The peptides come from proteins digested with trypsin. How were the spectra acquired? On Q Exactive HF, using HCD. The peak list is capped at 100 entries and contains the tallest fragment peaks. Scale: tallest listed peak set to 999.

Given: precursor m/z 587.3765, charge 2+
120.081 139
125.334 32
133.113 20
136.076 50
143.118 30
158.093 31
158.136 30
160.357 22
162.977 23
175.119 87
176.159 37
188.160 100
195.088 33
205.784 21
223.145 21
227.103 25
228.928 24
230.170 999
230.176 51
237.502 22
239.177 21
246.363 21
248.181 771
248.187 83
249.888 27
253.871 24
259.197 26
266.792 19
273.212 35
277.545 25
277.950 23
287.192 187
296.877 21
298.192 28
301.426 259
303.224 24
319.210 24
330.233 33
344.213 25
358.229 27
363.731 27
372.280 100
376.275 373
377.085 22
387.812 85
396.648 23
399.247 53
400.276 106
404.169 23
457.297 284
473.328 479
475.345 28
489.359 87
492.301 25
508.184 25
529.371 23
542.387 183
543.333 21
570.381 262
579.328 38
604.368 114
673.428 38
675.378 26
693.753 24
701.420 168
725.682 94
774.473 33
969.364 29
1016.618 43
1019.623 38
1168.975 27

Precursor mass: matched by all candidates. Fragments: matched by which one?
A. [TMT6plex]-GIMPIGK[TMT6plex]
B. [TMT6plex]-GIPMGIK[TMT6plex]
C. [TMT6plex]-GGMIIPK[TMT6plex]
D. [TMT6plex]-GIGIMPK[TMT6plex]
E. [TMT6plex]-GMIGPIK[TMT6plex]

Choice D, [TMT6plex]-GIGIMPK[TMT6plex].

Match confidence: very strong, 99%
Fragment assignments:
cleaved tag 230.170
a1 259.197
b1 287.192
a2 372.280
y1 376.275
b2 400.276
b3 457.297
y2 473.328
a4 542.387
b4 570.381
y3 604.368
a5 673.428
b5 701.420
y5 774.473